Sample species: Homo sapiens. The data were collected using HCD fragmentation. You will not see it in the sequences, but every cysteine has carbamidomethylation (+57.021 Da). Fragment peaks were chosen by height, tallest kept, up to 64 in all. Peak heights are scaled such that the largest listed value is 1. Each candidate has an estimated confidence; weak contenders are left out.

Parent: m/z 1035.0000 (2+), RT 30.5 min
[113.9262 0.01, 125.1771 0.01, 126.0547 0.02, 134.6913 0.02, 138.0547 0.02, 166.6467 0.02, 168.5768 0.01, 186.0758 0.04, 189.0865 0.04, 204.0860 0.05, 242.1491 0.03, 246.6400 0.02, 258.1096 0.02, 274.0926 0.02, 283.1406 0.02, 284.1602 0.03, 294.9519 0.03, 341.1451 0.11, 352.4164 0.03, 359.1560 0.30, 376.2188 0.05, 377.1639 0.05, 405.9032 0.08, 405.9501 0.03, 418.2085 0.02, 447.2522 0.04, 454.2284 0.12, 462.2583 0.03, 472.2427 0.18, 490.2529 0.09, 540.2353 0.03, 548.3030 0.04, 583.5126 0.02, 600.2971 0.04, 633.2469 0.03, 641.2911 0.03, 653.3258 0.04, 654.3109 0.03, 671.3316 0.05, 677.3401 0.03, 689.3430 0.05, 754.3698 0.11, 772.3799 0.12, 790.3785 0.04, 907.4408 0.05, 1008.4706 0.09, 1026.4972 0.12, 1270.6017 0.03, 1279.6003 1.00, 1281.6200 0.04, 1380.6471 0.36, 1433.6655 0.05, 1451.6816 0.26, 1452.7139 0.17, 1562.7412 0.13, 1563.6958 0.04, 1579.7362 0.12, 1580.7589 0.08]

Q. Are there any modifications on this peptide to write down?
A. Nope.

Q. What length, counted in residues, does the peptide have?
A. 20 amino acid residues.

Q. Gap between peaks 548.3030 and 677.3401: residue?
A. The gap amounts to 129.0371; the matching residue is glutamate (E) at residue mass 129.0426.

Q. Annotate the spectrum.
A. 376.2188 -> y3, 447.2522 -> y4, 548.3030 -> y5, 677.3401 -> y6, 907.4408 -> y8, 1008.4706 -> y9, 1279.6003 -> y12, 1380.6471 -> y13, 1451.6816 -> y14, 1579.7362 -> y15, 189.0865 -> b2, 377.1639 -> b4, 490.2529 -> b5, 689.3430 -> b7, 1433.6655 -> y14-H2O, 258.1096 -> b3-H2O, 359.1560 -> b4-H2O, 472.2427 -> b5-H2O, 600.2971 -> b6-H2O, 671.3316 -> b7-H2O, 772.3799 -> b8-H2O, 242.1491 -> int(IQ)

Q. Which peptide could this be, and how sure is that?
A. STSTIQATPSSTTEETATQK [very strong]

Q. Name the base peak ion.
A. The ion y12 gives the peak at m/z 1279.6003; it corresponds to the last 12 residues (PSSTTEETATQK), charge 1+.